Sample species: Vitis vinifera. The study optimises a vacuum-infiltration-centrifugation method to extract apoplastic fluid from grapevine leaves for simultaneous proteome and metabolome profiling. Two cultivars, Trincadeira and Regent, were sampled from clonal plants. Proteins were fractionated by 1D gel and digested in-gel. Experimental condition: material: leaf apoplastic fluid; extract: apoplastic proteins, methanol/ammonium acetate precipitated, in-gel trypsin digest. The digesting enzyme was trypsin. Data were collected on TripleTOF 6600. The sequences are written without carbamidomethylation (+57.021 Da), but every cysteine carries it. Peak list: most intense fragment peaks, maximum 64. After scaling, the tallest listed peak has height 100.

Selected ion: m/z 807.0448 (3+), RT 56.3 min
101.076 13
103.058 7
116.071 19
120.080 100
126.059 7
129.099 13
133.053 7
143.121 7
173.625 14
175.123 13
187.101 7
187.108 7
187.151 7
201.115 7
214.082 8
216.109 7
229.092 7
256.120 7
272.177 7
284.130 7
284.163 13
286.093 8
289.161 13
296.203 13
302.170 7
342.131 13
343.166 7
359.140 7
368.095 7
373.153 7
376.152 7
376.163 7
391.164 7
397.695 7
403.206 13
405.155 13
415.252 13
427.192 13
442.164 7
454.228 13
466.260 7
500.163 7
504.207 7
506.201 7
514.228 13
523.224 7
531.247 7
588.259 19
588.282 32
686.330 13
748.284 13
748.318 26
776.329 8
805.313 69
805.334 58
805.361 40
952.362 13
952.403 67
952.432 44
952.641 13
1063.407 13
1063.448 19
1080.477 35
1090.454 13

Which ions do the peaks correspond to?
175.12,y1
289.16,y2
403.21,y3
531.25,y4
588.28,y5
748.32,y6
805.33,y7
952.40,y8
1080.48,y9
415.25,b4
514.23,y4-NH3
1063.45,y9-NH3
296.20,b3-H2O
229.09,NN internal
284.16,SLT-H2O internal
302.17,SLT internal
376.16,FNN internal
405.16,TSTD internal
523.22,FNNF internal
120.08,immonium F

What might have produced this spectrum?
#1 LSLTSTDVFNNFQFGCGQNNR | high, 99%

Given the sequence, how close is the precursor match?
The m/z should be 807.0414 in theory, so the error is +4.3 ppm.